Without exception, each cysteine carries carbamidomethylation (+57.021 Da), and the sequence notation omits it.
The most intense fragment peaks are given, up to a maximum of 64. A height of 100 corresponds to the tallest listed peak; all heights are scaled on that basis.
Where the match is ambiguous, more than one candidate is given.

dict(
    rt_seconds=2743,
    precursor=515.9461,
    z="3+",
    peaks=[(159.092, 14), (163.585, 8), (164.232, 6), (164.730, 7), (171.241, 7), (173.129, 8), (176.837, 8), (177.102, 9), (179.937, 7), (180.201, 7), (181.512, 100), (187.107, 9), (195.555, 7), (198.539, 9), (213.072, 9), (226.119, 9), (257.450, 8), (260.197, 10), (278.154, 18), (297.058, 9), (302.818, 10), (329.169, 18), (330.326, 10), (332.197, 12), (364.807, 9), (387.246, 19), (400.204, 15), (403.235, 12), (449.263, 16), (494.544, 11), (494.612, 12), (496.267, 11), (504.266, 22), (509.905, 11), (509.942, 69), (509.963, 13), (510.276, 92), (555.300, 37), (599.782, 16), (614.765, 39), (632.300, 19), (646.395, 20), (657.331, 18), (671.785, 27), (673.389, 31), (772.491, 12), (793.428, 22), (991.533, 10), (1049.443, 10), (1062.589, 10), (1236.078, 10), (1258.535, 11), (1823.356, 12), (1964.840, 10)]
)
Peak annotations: Imm-W (159.09), b3-NH3++ (177.10), y2 (260.20), b5++ (278.15), prec-CH4SO+++ (494.61), y8++ (496.27), prec-H2O+++ (509.94), prec-H2O+++ M+1 (510.28), b5 (555.30), y5 (646.40), y6 (793.43), y8 (991.53)
Hits: {"RVNQGPTM[Oxidation]WTVLK": 0.90}
Modifications: oxidation on M8
Calculated monoisotopic mass: 1544.8133 Da
Intensity explained: 34%
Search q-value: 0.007
From protein: Flagellar associated protein (CHLRE_06g285900v5, A0A2K3DQ36)
Species: Chlamydomonas reinhardtii
Measured neutral mass: 1544.816 Da

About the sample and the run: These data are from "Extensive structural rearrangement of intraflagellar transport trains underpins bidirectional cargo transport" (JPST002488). The specimen is from Chlamydomonas reinhardtii. Experimental condition: strain: CC-4422 (dhc1b-3, mt+); genotype: dhc1b-3 temperature-sensitive dynein-2 heavy chain mutant; material: cilia; treatment: 34 °C for 10 hours, in situ DSSO cross-linking; medium: Tris-acetate-phosphate (TAP); extract: DSSO cross-linked peptides, size exclusion chromatography fraction; fraction: SEC B12. Peptides were generated by digestion with trypsin. The data come from Orbitrap Eclipse.